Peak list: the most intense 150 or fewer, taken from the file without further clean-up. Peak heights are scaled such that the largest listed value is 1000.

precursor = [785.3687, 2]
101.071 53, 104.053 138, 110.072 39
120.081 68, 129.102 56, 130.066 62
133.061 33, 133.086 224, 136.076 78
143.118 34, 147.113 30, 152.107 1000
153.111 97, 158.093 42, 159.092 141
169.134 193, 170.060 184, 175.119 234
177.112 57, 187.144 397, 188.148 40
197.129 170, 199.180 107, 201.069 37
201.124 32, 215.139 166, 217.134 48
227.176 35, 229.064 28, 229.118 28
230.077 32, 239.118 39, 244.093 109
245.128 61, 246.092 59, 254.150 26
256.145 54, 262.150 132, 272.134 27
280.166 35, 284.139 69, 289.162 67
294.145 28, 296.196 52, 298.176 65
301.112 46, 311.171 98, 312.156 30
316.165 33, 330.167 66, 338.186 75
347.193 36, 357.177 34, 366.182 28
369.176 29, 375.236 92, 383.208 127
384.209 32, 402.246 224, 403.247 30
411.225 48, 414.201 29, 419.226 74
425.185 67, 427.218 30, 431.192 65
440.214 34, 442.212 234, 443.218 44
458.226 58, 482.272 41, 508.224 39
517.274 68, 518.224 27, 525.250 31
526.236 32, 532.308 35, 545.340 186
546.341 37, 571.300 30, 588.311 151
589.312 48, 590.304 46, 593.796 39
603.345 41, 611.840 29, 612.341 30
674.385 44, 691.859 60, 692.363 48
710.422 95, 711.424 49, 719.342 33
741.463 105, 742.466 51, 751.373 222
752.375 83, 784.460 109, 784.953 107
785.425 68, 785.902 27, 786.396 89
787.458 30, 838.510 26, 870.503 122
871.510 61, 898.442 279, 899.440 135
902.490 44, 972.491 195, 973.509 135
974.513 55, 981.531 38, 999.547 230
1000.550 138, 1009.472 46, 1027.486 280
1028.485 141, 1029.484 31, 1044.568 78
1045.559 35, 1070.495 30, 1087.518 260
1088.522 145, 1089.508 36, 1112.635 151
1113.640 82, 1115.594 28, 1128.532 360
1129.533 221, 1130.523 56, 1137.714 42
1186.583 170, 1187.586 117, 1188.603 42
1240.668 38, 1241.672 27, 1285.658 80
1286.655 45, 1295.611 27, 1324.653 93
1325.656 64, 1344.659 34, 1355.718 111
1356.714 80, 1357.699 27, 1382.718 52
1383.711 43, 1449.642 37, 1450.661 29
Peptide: MNK(+68.03)TEFYADLNR
Certainty: very high
Modified residues: crotonylation on K3 | Order taken from the database: M1-N2
Assigned peaks: 1128.532 [y9] | 1027.486 [y8] | 898.442 [y7] | 175.119 [y1] | 442.212 [b3] | 402.246 [y3] | 751.373 [y6] | 1129.533 [y9 13C] | 588.311 [y5] | 1028.485 [y8 13C] | 104.053 [imm. M] | 899.440 [y7 13C] | 1324.653 [y10] | 752.375 [y6 13C] | 136.076 [imm. Y] | 517.274 [y4] | 120.081 [imm. F] | 289.162 [y2] | 425.185 [b3-NH3] | 1325.656 [y10 13C] | 246.092 [b2] | 589.312 [y5 13C] | 1009.472 [y8-H2O] | 443.218 [b3 13C] | 158.093 [y1-NH3] | 526.236 [b4-NH3] | 525.250 [b4-H2O] | 1029.484 [y8 13C2] | 403.247 [y3 13C] | 427.218 [int(K(+68.03)TE)] | 414.201 [int(ADLN)] | 229.064 [b2-NH3] | 272.134 [y2-NH3]

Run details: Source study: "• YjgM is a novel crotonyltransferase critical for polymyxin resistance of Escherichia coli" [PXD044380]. The analysed material came from Escherichia coli. The sample: material: whole-cell protein; genotype: wild type; extract: crotonyl-lysine peptide enrichment. Proteolytic enzyme: trypsin. Fragmentation by HCD; spectra measured on Q Exactive.